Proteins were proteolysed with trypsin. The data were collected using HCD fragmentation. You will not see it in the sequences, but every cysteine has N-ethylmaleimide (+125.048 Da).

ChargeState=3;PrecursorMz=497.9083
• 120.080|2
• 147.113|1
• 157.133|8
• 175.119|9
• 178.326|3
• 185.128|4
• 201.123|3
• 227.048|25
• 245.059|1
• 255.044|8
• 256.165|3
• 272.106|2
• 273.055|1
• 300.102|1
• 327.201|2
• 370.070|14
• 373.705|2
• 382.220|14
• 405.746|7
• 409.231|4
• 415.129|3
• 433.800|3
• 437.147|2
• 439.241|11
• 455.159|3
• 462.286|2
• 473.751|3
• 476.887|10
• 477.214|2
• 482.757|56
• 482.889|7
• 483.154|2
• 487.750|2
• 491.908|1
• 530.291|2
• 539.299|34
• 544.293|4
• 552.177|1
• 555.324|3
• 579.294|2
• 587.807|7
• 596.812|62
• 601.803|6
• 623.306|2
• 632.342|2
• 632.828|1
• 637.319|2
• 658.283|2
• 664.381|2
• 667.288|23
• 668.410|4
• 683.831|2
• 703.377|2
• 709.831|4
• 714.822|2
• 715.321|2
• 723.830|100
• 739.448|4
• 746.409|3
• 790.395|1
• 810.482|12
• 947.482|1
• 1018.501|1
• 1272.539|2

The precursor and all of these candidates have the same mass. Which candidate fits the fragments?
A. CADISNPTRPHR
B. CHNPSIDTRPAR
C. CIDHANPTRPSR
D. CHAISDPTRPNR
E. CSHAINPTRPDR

Answer: A (CADISNPTRPHR).

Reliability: 99%
Annotated peaks: y10++ = 596.812, y8++ = 482.757, y9++ = 539.299, y6++ = 382.220, y7++ = 439.241, y1+ = 175.119, y10-H2O++ = 587.807, y3+ = 409.231, internal IS = 201.123, y6-NH3+ = 746.409, y8-H2O++ = 473.751, b3+ = 415.129, a2+ = 272.106, y6-NH3++ = 373.705, y9-H2O++ = 530.291, y8-NH3+ = 947.482, b2+ = 300.102, parent-H2O+++ = 491.908